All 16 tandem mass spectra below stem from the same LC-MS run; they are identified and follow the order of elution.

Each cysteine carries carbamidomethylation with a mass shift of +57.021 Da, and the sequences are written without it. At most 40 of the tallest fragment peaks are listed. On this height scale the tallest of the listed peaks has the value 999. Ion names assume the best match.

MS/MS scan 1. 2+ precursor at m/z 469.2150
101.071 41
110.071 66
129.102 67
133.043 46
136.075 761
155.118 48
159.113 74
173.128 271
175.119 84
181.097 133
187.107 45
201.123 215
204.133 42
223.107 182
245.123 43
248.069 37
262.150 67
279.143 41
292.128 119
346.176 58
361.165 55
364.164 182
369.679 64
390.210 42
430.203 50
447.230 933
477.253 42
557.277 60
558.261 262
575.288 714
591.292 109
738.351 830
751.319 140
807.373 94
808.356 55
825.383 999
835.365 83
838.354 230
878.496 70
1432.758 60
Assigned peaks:
- 204.133: y2 +GK
- 364.164: y3 +C
- 477.253: y4 +I
- 591.292: y5 +N
- 751.319: y6 +C
- 838.354: y7 +S
- 187.107: b2 +VS
- 129.102: y1-H2O
- 159.113: a2
- 133.043: imm C(cam)
Best candidate: VSCNICGK
ID confidence: high, 90%
Close rivals: none in contention
Modified residues: only the fixed ones
Calculated mass: 936.4157 Da
Precursor mass error: -0.3 ppm
Bond coverage: 6 of 7
Neutral mass: 936.415 Da
Likely interfering peptide: LSYQGQSR, charge 2, m/z 469.74; its peaks: y1 175.119, b2 201.123, y2 262.150, y3 390.210, y4 447.230, y5 575.288, y6 738.351, y7 825.383

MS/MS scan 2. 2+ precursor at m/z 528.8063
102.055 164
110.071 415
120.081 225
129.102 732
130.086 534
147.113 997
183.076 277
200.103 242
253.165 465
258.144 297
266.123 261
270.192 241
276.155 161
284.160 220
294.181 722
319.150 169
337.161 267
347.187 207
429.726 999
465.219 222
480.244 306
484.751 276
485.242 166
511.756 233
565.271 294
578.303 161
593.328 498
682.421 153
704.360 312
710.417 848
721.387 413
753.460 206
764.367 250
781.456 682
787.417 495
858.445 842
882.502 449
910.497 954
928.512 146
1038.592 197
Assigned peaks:
- 147.113: y1 +K
- 276.155: y2 +E
- 787.417: y7
- 270.192: b2 +IR
- 710.417: b6
- 781.456: b7 +A
- 910.497: b8 +E
- 129.102: y1-H2O
- 130.086: y1-NH3
- 258.144: y2-H2O
- 253.165: b2-NH3
- 682.421: a6
- 753.460: a7
- 882.502: a8
- 102.055: imm E
Best candidate: IRPLTEAEK
ID confidence: very high, 99%
Close rivals: none in contention
Modified residues: none
Calculated mass: 1055.5975 Da
Precursor mass error: +0.5 ppm
Bond coverage: 4 of 8
Neutral mass: 1055.598 Da

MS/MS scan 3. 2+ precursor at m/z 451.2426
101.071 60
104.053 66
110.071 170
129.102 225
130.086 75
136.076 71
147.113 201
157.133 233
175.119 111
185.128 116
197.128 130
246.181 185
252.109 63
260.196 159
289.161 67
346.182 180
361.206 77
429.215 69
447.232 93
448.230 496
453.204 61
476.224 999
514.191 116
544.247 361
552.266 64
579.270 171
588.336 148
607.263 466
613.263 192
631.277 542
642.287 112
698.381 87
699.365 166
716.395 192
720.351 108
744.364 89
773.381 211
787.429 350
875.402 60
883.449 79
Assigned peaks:
- 147.113: y1 +K
- 260.196: y2 +L
- 773.381: y6
- 642.287: b5
- 129.102: y1-H2O
- 130.086: y1-NH3
Best candidate: KPDWDLK
ID confidence: high, 90%
Close rivals: none in contention
Modified residues: none
Calculated mass: 900.4705 Da
Precursor mass error: +0.1 ppm
Bond coverage: 3 of 6
Neutral mass: 900.471 Da

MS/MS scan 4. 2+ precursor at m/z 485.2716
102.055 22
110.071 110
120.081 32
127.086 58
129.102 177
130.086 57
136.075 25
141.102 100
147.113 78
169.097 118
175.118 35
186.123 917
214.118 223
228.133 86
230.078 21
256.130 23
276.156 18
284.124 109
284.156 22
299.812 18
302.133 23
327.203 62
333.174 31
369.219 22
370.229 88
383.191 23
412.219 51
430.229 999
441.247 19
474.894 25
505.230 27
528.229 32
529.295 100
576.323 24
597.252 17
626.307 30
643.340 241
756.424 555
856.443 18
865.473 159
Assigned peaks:
- 147.113: y1 +K
- 276.156: y2 +E
- 333.174: y3 +G
- 430.229: y4 +P
- 529.295: y5 +V
- 643.340: y6 +N
- 756.424: y7 +I
- 214.118: b2 +NV
- 327.203: b3 +I
- 441.247: b4 +N
- 129.102: y1-H2O
- 130.086: y1-NH3
- 412.219: y4-H2O
- 626.307: y6-NH3
- 186.123: a2
- 228.133: internal-IN
- 284.124: internal-PGE
- 383.191: internal-VPGE
- 102.055: imm E
Best candidate: NVINVPGEK
ID confidence: very high, 99%
Close rivals: none in contention
Modified residues: none
Calculated mass: 968.5291 Da
Precursor mass error: -0.5 ppm
Bond coverage: 7 of 8
Neutral mass: 968.529 Da

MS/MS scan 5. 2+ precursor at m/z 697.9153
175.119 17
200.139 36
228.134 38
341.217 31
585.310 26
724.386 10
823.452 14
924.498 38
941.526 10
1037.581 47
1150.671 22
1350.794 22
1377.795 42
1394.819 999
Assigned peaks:
- 175.119: y1 +R
- 585.310: y5
- 941.526: y8 +TVR
- 228.134: b2 +NL
- 341.217: b3 +I
- 724.386: y6-NH3
- 823.452: y7-NH3
- 924.498: y8-NH3
- 1037.581: y9-NH3
- 1150.671: y10-NH3
- 200.139: a2
- 1394.819: precursor
Best candidate: NLIITVRPANQR
ID confidence: high, 90%
Close rivals: none in contention
Modified residues: none
Calculated mass: 1393.8154 Da
Precursor mass error: +0.5 ppm
Bond coverage: 5 of 11
Neutral mass: 1393.816 Da

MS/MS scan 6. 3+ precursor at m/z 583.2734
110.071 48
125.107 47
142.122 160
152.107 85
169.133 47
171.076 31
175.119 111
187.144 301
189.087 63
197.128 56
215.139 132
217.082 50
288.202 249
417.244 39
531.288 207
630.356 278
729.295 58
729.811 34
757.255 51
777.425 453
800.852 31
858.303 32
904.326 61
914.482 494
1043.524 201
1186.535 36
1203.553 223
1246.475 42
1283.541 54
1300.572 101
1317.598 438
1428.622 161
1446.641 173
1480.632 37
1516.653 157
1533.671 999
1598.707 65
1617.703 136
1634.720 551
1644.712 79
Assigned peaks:
- 175.119: y1 +R
- 288.202: y2 +L
- 417.244: y3 +E
- 531.288: y4 +N
- 630.356: y5 +V
- 777.425: y6 +F
- 914.482: y7 +H
- 1043.524: y8 +E
- 1203.553: y9 +C
- 1317.598: y10 +N
- 1446.641: y11 +E
- 1533.671: y12 +S
- 1634.720: y13 +T
- 215.139: b2 +LT
- 1186.535: y9-NH3
- 1300.572: y10-NH3
- 1428.622: y11-H2O
- 1516.653: y12-NH3
- 1617.703: y13-NH3
- 197.128: b2-H2O
- 187.144: a2
- 171.076: internal-TS-H2O
- 189.087: internal-TS
- 217.082: internal-SE
- 110.071: imm H
Best candidate: LTSENCEHFVNELR
ID confidence: very high, 99%
Close rivals: none in contention
Modified residues: only the fixed ones
Calculated mass: 1746.7995 Da
Precursor mass error: -0.7 ppm
Bond coverage: 13 of 13
Neutral mass: 1746.798 Da

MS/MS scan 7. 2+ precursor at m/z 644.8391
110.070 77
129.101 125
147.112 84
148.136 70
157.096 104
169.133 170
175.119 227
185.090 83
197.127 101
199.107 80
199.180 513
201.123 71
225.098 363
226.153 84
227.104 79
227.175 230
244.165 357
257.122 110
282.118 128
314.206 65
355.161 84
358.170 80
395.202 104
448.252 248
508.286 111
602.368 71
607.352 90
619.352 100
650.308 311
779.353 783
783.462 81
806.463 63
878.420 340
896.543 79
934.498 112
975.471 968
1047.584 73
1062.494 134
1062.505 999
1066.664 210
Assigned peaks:
- 175.119: y1 +R
- 448.252: y4 +SSV
- 650.308: y6 +SD
- 779.353: y7 +E
- 878.420: y8 +V
- 975.471: y9 +P
- 1062.505: y10 +S
- 227.175: b2 +II
- 314.206: b3 +S
- 199.180: a2
- 157.096: internal-SP-CO
- 169.133: internal-PV-CO
- 185.090: internal-SP
- 197.127: internal-PV
- 201.123: internal-IS
Best candidate: IISPVESDSSVR
ID confidence: very high, 99%
Close rivals: none in contention
Modified residues: none
Calculated mass: 1287.6670 Da
Precursor mass error: -2.6 ppm
Bond coverage: 7 of 11
Neutral mass: 1287.664 Da

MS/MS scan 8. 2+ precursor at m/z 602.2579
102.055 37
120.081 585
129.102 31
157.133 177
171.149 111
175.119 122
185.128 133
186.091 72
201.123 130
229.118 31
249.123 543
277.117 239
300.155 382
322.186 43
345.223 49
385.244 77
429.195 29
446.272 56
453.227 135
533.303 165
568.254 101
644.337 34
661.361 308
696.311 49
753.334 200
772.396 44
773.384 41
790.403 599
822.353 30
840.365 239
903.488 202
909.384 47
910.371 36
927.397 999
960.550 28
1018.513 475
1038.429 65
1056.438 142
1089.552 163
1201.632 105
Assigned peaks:
- 175.119: y1 +R
- 322.186: y2 +F
- 453.227: y3 +M
- 568.254: y4 +D
- 696.311: y5 +Q
- 753.334: y6 +G
- 840.365: y7 +S
- 927.397: y8 +S
- 1056.438: y9 +E
- 277.117: b2 +FE
- 822.353: y7-H2O
- 909.384: y8-H2O
- 910.371: y8-NH3
- 1038.429: y9-H2O
- 249.123: a2
- 102.055: imm E
- 120.081: imm F
Best candidate: FESSGQDMFR
ID confidence: very high, 99%
Close rivals: none in contention
Modified residues: none
Calculated mass: 1202.5026 Da
Precursor mass error: -1.1 ppm
Bond coverage: 9 of 9
Neutral mass: 1202.501 Da

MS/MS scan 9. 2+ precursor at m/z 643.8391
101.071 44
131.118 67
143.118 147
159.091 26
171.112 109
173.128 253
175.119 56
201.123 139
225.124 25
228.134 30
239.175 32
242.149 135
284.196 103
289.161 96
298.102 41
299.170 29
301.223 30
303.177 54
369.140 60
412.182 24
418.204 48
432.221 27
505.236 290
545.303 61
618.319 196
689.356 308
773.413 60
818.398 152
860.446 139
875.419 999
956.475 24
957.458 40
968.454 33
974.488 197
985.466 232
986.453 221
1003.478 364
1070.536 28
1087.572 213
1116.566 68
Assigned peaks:
- 175.119: y1 +R
- 289.161: y3 +GG
- 418.204: y4 +E
- 505.236: y5 +S
- 618.319: y6 +L
- 689.356: y7 +A
- 818.398: y8 +E
- 875.419: y9 +G
- 1003.478: y10 +Q
- 1116.566: y11 +L
- 171.112: b2 +GL
- 284.196: b3 +L
- 985.466: y10-H2O
- 986.453: y10-NH3
- 143.118: a2
- 173.128: internal-LS-CO
- 201.123: internal-LS
- 242.149: internal-LQ
- 299.170: internal-LQG
- 101.071: imm Q
Best candidate: GLLQGEALSEGGR
ID confidence: very high, 99%
Close rivals: none in contention
Modified residues: none
Calculated mass: 1285.6626 Da
Precursor mass error: +0.8 ppm
Bond coverage: 10 of 12
Neutral mass: 1285.664 Da

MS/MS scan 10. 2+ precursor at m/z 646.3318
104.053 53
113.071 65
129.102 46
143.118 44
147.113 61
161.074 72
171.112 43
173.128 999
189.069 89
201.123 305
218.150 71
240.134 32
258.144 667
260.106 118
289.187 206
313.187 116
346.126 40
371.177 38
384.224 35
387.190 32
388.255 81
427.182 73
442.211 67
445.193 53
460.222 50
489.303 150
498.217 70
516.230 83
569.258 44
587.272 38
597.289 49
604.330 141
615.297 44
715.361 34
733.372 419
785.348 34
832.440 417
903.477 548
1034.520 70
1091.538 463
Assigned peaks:
- 147.113: y1 +K
- 218.150: y2 +A
- 289.187: y3 +A
- 388.255: y4 +V
- 489.303: y5 +T
- 604.330: y6 +D
- 733.372: y7 +E
- 832.440: y8 +V
- 903.477: y9 +A
- 1034.520: y10 +M
- 1091.538: y11 +G
- 201.123: b2 +SL
- 258.144: b3 +G
- 460.222: b5 +MA
- 129.102: y1-H2O
- 715.361: y7-H2O
- 240.134: b3-H2O
- 371.177: b4-H2O
- 442.211: b5-H2O
- 785.348: b8-H2O
- 173.128: a2
- 143.118: internal-LG-CO
- 161.074: internal-GM-CO
- 171.112: internal-LG
- 189.069: internal-GM
- 260.106: internal-GMA
- 346.126: internal-EDT
- 387.190: internal-DTVA
- 445.193: internal-VEDT
- 104.053: imm M
Best candidate: SLGMAVEDTVAAK
ID confidence: very high, 99%
Close rivals: none in contention
Modified residues: none
Calculated mass: 1290.6490 Da
Precursor mass error: +0.1 ppm
Bond coverage: 11 of 12
Neutral mass: 1290.649 Da

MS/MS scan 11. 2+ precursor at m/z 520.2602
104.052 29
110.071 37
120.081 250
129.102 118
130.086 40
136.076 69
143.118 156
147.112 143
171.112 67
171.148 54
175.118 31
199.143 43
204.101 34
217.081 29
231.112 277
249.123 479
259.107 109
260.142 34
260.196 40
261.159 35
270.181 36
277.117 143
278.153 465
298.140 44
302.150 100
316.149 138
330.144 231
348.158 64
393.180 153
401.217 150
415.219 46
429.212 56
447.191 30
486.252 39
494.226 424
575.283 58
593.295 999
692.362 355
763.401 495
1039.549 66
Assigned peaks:
- 147.112: y1 +K
- 278.153: y2 +M
- 393.180: y3 +D
- 494.226: y4 +T
- 593.295: y5 +V
- 692.362: y6 +V
- 763.401: y7 +A
- 277.117: b2 +EF
- 348.158: b3 +A
- 129.102: y1-H2O
- 130.086: y1-NH3
- 260.142: y2-H2O
- 575.283: y5-H2O
- 259.107: b2-H2O
- 330.144: b3-H2O
- 429.212: b4-H2O
- 249.123: a2
- 143.118: internal-AV-CO
- 171.112: internal-AV
- 171.148: internal-VV-CO
- 199.143: internal-VV
- 217.081: internal-TD
- 270.181: internal-AVV
- 298.140: internal-VTD-H2O
- 316.149: internal-VTD
- 415.219: internal-VVTD
- 447.191: internal-VTDM
- 104.052: imm M
- 120.081: imm F
Best candidate: EFAVVTDMK
ID confidence: very high, 99%
Close rivals: none in contention
Modified residues: none
Calculated mass: 1038.5056 Da
Precursor mass error: +0.3 ppm
Bond coverage: 7 of 8
Neutral mass: 1038.506 Da

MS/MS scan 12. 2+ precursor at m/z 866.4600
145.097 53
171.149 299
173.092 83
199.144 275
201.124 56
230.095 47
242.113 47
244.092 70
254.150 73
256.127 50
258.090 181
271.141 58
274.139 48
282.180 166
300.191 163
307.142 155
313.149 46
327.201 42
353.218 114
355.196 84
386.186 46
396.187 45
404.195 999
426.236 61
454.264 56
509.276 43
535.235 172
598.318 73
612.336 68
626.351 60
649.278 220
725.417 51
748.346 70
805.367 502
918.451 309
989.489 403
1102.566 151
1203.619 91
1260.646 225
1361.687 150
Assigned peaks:
- 307.142: y2 +CK
- 404.195: y3 +P
- 535.235: y4 +M
- 649.278: y5 +N
- 748.346: y6 +V
- 805.367: y7 +G
- 918.451: y8 +L
- 989.489: y9 +A
- 1102.566: y10 +L
- 1203.619: y11 +T
- 1260.646: y12 +G
- 1361.687: y13 +T
- 199.144: b2 +VV
- 300.191: b3 +T
- 386.186: y3-H2O
- 282.180: b3-H2O
- 353.218: b4-H2O
- 454.264: b5-H2O
- 612.336: b7-H2O
- 725.417: b8-H2O
- 171.149: a2
- 145.097: internal-TA-CO
- 173.092: internal-TA
- 201.124: internal-VT
- 230.095: internal-PC-CO
- 256.127: internal-TAT-H2O
- 258.090: internal-PC
- 271.141: internal-GVN
- 274.139: internal-TAT
Best candidate: VVTATGTLALGVNMPCK
ID confidence: very high, 99%
Close rivals: none in contention
Modified residues: only the fixed ones
Calculated mass: 1730.9059 Da
Precursor mass error: -0.3 ppm
Bond coverage: 14 of 16
Neutral mass: 1730.905 Da

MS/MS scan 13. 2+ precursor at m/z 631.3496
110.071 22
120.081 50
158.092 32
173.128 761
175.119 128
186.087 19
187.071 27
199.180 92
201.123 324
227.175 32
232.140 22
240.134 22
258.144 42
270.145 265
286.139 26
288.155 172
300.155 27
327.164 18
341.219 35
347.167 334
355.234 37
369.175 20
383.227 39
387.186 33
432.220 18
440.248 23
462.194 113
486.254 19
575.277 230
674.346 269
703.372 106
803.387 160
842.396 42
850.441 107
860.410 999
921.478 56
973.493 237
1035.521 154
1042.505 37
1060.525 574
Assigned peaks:
- 175.119: y1 +R
- 232.140: y2 +G
- 432.220: y4 +AE
- 703.372: y7 +ASL
- 850.441: y8 +F
- 921.478: y9 +A
- 1035.521: y10 +N
- 227.175: b2 +LI
- 341.219: b3 +N
- 158.092: y1-NH3
- 199.180: a2
- 120.081: imm F
Best candidate: LINAFASLAEGR
ID confidence: high, 90%
Close rivals: none in contention
Modified residues: none
Calculated mass: 1260.6826 Da
Precursor mass error: +1.6 ppm
Bond coverage: 7 of 11
Neutral mass: 1260.685 Da
Likely interfering peptide: SLSLGEVLDGDR, charge 2, m/z 630.82; its peaks: b2 201.123, b3 288.155, y3 347.167, y4 462.194, y5 575.277, y6 674.346, y7 803.387, y8 860.410, y9 973.493, y10 1060.525

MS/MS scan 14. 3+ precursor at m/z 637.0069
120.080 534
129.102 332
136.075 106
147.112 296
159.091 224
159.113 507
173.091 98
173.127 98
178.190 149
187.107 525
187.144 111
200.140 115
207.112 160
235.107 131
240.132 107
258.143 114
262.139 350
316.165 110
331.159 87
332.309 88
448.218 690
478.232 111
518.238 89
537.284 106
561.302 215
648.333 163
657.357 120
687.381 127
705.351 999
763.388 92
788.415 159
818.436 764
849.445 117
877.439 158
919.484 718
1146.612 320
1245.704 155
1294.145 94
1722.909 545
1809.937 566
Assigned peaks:
- 147.112: y1 +K
- 262.139: y2 +D
- 448.218: y3 +W
- 561.302: y4 +I
- 648.333: y5 +S
- 705.351: y6 +G
- 818.436: y7 +L
- 919.484: y8 +T
- 1146.612: y10 +NL
- 788.415: y14^2+
- 1722.909: y15 +F
- 1809.937: y16 +S
- 187.107: b2 +VS
- 763.388: b7
- 877.439: b8 +N
- 129.102: y1-H2O
- 316.165: b3-H2O
- 537.284: b10-H2O^2+
- 159.113: a2
- 849.445: a8
- 207.112: internal-SF-CO
- 235.107: internal-SF
- 240.132: internal-LGS-H2O
- 258.143: internal-LGS
- 331.159: internal-SDK
- 478.232: internal-FSDK
- 120.080: imm F
- 159.091: imm W
Best candidate: VSFSDKVNLTLGSIWDK
ID confidence: very high, 99%
Close rivals: none in contention
Modified residues: none
Calculated mass: 1907.9993 Da
Precursor mass error: -0.2 ppm
Bond coverage: 13 of 16
Neutral mass: 1907.999 Da

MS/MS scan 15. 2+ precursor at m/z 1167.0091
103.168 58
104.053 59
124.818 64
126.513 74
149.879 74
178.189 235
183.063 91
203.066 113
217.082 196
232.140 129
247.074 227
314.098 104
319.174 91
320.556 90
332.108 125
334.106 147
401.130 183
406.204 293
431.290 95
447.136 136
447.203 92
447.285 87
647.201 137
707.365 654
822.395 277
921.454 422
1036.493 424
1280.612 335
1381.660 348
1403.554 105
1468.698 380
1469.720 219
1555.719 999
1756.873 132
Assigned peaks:
- 232.140: y2 +GR
- 319.174: y3 +S
- 406.204: y4 +S
- 707.365: y7 +STI
- 822.395: y8 +D
- 921.454: y9 +V
- 1036.493: y10 +D
- 1280.612: y12 +IM
- 1381.660: y13 +T
- 1468.698: y14 +S
- 1555.719: y15 +S
- 247.074: b2 +MD
- 334.106: b3 +S
- 647.201: b6-H2O
- 203.066: internal-DS
- 217.082: internal-SE
- 314.098: internal-DSE-H2O
- 332.108: internal-DSE
- 447.136: internal-DSED
- 104.053: imm M
Best candidate: MDSEDSISSTIMDVDSTISSGR
ID confidence: very high, 99%
Close rivals: none in contention
Modified residues: none
Calculated mass: 2332.0046 Da
Precursor mass error: -0.4 ppm
Bond coverage: 13 of 21
Neutral mass: 2332.004 Da

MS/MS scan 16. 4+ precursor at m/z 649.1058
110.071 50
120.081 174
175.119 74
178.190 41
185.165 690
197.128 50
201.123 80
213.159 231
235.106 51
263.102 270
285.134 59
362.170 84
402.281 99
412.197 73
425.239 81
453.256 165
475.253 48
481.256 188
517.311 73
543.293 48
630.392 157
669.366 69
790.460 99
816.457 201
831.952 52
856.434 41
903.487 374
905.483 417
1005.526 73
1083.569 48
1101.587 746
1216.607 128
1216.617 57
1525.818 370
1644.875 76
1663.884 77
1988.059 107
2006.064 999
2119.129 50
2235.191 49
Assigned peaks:
- 175.119: y1 +R
- 402.281: y3 +VK
- 517.311: y4 +D
- 630.392: y5 +L
- 816.457: y7 +GE
- 903.487: y8 +S
- 1101.587: y10 +PT
- 1216.617: y11 +D
- 1525.818: y14 +PLV
- 831.952: y15^2+ +H
- 905.483: y16^2+ +F
- 2006.064: y18 +PV
- 669.366: y18^3+
- 2119.129: y19 +I
- 213.159: b2 +LV
- 475.253: b4 +FD
- 1083.569: y10-H2O
- 1644.875: y15-H2O
- 1988.059: y18-H2O
- 185.165: a2
- 197.128: internal-PV
- 235.106: internal-FD-CO
- 263.102: internal-FD
- 285.134: internal-FH
- 362.170: internal-VFD
- 425.239: internal-DIPV
- 481.256: internal-PVFH
- 110.071: imm H
- 120.081: imm F
Best candidate: LVFDIPVFHPLVDPTSGELDVKR
ID confidence: very high, 99%
Close rivals: none in contention
Modified residues: none
Calculated mass: 2592.3952 Da
Precursor mass error: -0.4 ppm
Bond coverage: 14 of 22
Neutral mass: 2592.394 Da

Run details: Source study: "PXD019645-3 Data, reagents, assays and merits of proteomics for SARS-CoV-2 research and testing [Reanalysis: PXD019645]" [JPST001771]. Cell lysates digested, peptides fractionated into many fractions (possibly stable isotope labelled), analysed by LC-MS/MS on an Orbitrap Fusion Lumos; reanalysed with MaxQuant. Sample details: material: cells. The protein sample was treated with trypsin for digestion. Mass spectrometer used: Orbitrap Fusion Lumos.